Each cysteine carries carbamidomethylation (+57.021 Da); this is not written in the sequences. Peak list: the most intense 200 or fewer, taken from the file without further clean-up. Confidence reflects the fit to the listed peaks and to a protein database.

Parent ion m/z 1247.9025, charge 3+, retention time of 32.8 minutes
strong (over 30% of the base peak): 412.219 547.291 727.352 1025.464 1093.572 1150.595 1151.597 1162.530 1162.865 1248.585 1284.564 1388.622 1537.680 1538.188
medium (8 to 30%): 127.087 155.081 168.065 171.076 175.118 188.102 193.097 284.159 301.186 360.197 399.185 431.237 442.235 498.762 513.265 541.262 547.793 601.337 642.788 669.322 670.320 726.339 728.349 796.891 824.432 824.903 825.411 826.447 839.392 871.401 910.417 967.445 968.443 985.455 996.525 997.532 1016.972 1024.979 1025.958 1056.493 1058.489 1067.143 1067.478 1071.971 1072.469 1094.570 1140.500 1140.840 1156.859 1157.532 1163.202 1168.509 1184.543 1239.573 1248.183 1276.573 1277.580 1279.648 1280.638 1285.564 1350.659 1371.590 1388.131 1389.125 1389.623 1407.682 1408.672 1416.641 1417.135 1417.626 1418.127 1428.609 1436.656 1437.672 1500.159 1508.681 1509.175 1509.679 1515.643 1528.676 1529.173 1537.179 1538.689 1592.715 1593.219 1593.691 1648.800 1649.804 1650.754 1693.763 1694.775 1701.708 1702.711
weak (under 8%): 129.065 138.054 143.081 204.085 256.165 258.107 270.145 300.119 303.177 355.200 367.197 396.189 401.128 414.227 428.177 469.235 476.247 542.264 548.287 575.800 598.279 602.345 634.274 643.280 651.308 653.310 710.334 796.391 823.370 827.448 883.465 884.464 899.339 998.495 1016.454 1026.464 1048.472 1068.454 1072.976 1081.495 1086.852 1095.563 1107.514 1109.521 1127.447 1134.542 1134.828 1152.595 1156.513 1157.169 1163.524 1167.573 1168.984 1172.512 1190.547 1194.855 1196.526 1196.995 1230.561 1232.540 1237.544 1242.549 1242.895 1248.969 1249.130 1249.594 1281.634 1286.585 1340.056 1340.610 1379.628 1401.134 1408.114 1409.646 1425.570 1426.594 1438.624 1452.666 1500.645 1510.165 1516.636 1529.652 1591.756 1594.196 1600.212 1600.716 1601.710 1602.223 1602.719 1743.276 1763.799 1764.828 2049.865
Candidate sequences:
1) AGEP[Oxidation]GLQGP[Oxidation]AGP[Oxidation]P[Oxidation]GEKGEP[Oxidation]GDDGPSGAEGPP[Oxidation]GPQGLAGQR [medium, 70%]
Neutral mass: 3740.686 Da
Peak annotations:
mz,ion
129.07,b2
175.12,y1
258.11,b3
284.16,internal P[Oxidation]GL
300.12,internal GEP[Oxidation]
303.18,y2
360.20,y3
396.19,internal P[Oxidation]GPQ
401.13,internal P[Oxidation]GDD
412.22,internal P[Oxidation]GLQ
428.18,b5
431.24,y4
442.24,y9^2
498.76,y10^2
513.27,a6
541.26,b6
542.26,b6 M+1
547.29,y11^2
547.79,y11^2 M+1
575.80,y12^2
598.28,internal P[Oxidation]P[Oxidation]GEKG
601.34,y6
602.35,y6 M+1
651.31,b7-H2O
669.32,b7
670.32,b7 M+1
726.34,b8
796.39,y17^2
796.89,y17^2 M+1
824.90,y18^2
825.41,y18^2 M+1
826.45,y8
827.45,y8 M+1
839.39,b9
883.47,y9
884.46,y9 M+1
910.42,b10
967.45,b11
968.44,b11 M+1
996.53,y10
997.53,y10 M+1
1016.45,y22-NH3^2
1024.98,y22^2
1093.57,y11
1094.57,y11 M+1
1150.60,y12
1151.60,y12 M+1
1152.60,y12 M+2
1196.53,b26^2
1232.54,b14-H2O
1237.54,y26-H2O^2
1279.65,y13
1350.66,y14
1379.63,b15
1388.13,y29^2
1407.68,y15
1408.11,y30-NH3^2
1416.64,y30^2
1417.14,y30^2 M+1
1417.63,y30^2 M+2
1418.13,y30^2 M+3
1500.16,y32-NH3^2
1508.68,y32^2
1509.18,y32^2 M+1
1509.68,y32^2 M+2
1528.68,y33-NH3^2
1529.17,y33-NH3^2 M+1
1537.18,y33^2
1537.68,y33^2 M+1
1538.19,y33^2 M+2
1538.69,y33^2 M+3
1591.76,y17
1592.72,y34-NH3^2
1593.22,y34-NH3^2 M+1
1648.80,y18
1649.80,y18 M+1
1693.76,b18
1694.78,b18 M+1
1763.80,y19

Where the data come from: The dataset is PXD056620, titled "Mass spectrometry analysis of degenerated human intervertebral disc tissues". The sample under study is from Homo sapiens. The sample: material: intervertebral disc; clinical group: degenerative disc disease. The protein sample was treated with trypsin for digestion. Spectra from Q Exactive HF, fragmentation method HCD.